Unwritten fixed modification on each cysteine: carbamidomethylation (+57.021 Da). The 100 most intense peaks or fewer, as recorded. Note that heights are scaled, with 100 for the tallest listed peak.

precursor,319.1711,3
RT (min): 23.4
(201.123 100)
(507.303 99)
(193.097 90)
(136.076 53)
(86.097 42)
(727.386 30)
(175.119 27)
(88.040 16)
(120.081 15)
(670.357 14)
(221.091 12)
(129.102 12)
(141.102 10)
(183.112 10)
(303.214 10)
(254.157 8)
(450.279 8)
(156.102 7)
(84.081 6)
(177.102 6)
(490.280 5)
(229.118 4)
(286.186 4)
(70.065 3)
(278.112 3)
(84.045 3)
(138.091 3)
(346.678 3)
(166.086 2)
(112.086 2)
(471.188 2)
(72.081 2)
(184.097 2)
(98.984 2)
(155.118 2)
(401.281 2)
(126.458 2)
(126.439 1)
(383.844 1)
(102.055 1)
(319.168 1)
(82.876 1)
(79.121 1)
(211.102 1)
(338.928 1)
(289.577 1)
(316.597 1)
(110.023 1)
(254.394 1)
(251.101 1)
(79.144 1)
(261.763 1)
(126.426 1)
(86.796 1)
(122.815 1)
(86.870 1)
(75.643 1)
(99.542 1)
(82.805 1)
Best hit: DLGYGFKR [confident, 99%]
Calculated monoisotopic mass: 954.4923 Da
Mass error: -0.9 ppm
Share of listed intensity explained: 84%
Source protein: Uncharacterized protein (SMACR_03561, A0A8S9A7P5)
Position in protein: 72-79
Stretches of unproven order: D1-L2, G3-Y4
Explained peaks: 84.081 [immonium K-NH3] | 86.097 [immonium L/I] | 88.040 [a(1)] | 112.086 [immonium R-NH3] | 120.081 [immonium F] | 136.076 [immonium Y] | 175.119 [y(1)] | 193.097 [int GY-CO] | 201.123 [a(2)] | 221.091 [int GY] | 229.118 [b(2)] | 254.157 [y(4)²⁺] | 278.112 [int GYG] | 286.186 [y(2)-NH3] | 303.214 [y(2)] | 319.168 [parent³⁺] | 450.279 [y(3)] | 490.280 [y(4)-NH3] | 507.303 [y(4)] | 727.386 [y(6)]

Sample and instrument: Biological source: Sordaria macrospora. Sample details: strain: R19027 (wild type); genotype: wild type; genome: PRJNA391581; material: mycelium; time: 7 days; medium: BMM liquid medium; method: trypsin digestion, pH 8. Digestion was done with trypsin.